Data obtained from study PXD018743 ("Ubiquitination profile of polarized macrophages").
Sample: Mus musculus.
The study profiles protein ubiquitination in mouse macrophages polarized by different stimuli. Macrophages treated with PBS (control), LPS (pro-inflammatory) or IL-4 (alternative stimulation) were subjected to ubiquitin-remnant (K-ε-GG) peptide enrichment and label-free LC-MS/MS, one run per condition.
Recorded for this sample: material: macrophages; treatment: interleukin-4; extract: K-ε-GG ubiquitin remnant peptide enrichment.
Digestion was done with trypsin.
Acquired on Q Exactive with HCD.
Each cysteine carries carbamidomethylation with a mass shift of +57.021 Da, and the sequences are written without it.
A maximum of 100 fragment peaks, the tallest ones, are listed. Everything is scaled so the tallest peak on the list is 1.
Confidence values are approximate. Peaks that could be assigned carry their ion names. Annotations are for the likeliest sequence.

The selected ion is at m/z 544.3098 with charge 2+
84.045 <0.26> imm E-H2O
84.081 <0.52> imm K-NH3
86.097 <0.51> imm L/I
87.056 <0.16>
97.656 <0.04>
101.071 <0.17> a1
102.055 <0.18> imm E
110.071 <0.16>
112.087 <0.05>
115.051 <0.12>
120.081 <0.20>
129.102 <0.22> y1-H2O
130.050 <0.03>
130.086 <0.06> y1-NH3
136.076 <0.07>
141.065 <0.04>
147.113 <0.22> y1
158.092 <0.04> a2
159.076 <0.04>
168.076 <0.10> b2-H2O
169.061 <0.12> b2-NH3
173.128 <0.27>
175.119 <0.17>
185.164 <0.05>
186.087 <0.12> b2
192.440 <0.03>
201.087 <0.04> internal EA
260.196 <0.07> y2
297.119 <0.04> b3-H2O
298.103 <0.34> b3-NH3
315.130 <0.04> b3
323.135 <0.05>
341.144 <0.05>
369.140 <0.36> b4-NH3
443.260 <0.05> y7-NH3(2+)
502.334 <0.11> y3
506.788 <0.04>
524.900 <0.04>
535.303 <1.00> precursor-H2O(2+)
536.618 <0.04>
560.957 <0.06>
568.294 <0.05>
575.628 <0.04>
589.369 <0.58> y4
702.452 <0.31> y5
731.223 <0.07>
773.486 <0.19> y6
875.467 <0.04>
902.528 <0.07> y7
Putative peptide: QGEALSK[GG]LK
Estimated probability: 0.99
Mods: a diglycine remnant of ubiquitin on K7; Chemical formula: C46H82N14O16; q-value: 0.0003; Order not shown by the fragments: Q1-G2